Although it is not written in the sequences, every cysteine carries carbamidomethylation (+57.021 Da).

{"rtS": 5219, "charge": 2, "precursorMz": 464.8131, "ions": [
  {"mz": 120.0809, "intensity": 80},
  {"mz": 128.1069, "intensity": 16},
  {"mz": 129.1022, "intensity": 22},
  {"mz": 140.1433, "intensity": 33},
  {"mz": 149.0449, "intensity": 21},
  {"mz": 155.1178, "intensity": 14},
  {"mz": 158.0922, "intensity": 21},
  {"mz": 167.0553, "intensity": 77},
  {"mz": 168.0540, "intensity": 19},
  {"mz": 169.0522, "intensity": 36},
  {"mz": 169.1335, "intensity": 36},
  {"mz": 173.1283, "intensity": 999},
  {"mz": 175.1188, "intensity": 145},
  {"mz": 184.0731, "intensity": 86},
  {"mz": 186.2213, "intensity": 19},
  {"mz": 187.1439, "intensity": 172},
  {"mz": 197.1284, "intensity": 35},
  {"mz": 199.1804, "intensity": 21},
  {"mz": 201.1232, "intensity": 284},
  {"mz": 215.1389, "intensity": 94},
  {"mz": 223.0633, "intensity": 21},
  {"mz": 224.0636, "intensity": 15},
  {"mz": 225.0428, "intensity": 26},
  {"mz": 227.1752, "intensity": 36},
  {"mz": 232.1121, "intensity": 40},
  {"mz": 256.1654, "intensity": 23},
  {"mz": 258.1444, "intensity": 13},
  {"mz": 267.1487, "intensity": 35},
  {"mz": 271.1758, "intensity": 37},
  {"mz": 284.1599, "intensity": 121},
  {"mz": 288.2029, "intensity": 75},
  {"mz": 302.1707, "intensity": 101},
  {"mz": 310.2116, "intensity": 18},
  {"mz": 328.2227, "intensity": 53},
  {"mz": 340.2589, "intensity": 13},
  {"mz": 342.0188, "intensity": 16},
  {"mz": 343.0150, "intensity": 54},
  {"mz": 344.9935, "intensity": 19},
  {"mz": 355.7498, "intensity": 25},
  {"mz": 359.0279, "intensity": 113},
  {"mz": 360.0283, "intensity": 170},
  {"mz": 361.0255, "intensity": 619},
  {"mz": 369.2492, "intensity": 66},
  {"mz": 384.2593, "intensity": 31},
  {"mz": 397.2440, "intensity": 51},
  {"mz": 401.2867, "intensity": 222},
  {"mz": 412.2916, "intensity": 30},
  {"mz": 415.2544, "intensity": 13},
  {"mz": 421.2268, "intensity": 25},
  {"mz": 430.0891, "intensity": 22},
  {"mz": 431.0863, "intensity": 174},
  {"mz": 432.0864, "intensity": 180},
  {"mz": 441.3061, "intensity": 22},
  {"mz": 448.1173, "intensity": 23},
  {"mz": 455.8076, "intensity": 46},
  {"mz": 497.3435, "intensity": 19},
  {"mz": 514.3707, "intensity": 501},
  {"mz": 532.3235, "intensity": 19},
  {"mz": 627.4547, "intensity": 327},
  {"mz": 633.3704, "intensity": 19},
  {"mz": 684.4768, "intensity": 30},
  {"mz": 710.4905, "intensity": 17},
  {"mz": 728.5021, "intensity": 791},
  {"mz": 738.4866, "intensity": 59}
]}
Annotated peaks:
y1 +R 175.1188
y2 +L 288.2029
y3 +L 401.2867
y4 +L 514.3707
y5 +L 627.4547
y6 +T 728.5021
b2 +SL 201.1232
b3 +T 302.1707
b4 +L 415.2544
y1-NH3 158.0922
y2-NH3 271.1758
y3-NH3 384.2593
y4-NH3 497.3435
y6-H2O 710.4905
y6-H2O(2+) 355.7498
y7-H2O(2+) 412.2916
b3-H2O 284.1599
b4-H2O 397.2440
a2 173.1283
prec-H2O(2+) 455.8076
int. LT-CO 187.1439
int. LT-H2O 197.1284
int. LL-CO 199.1804
int. LT 215.1389
int. LL 227.1752
int. LTL-H2O 310.2116
int. LTL 328.2227
int. LLL 340.2589
int. LTLL 441.3061
Best candidate: SLTLLLLR [95%]
Mods: none
Mass error: -0.1 ppm
Share of listed intensity explained: 66%
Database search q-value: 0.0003
Observed mass: 927.612 Da

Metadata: Material from Phaffia rhodozyma was analysed. Digestion: trypsin. The measurements used Q Exactive HF-X as the mass spectrometer and HCD for fragmentation.